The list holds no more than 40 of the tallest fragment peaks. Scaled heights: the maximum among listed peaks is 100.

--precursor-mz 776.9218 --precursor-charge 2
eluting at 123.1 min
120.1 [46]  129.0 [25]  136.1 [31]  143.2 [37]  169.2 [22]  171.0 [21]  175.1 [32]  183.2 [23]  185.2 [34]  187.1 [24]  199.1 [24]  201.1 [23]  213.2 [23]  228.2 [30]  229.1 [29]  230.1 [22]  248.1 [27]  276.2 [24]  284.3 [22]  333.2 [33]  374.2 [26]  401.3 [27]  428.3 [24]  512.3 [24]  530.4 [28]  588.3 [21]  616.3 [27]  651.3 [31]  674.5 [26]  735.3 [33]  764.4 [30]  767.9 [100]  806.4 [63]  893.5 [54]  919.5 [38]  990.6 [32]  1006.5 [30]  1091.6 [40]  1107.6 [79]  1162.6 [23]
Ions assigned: 175.1 (y1 +R) | 651.3 (y5) | 764.4 (y6 +L) | 893.5 (y7 +E) | 1006.5 (y8 +L) | 1107.6 (y9 +T) | 276.2 (b2 +QF) | 333.2 (b3 +G) | 428.3 (b4-H2O) | 248.1 (a2) | 767.9 (parent-H2O 2+) | 120.1 (imm. F)
Plausible peptides:
* QFGITLELTEVFR (99%)
Modifications: none
Chemical formula: C72H113N17O21
Calculated monoisotopic mass: 1551.8297 Da
Precursor mass error: -0.4 ppm
Intensity explained: 39%
Observed mass: 1551.829 Da

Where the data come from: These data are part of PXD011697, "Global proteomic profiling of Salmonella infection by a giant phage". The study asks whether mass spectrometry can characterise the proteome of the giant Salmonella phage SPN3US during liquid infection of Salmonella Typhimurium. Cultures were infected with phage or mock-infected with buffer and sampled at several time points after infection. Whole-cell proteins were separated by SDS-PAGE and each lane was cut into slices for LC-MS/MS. Sample details: organism: Salmonella enterica serovar Typhimurium; material: cells; medium: M9CA medium with glucose. enzyme=trypsin. Recorded on Orbitrap Fusion Lumos. MS2 resolution: low (0.5 m/z tolerance).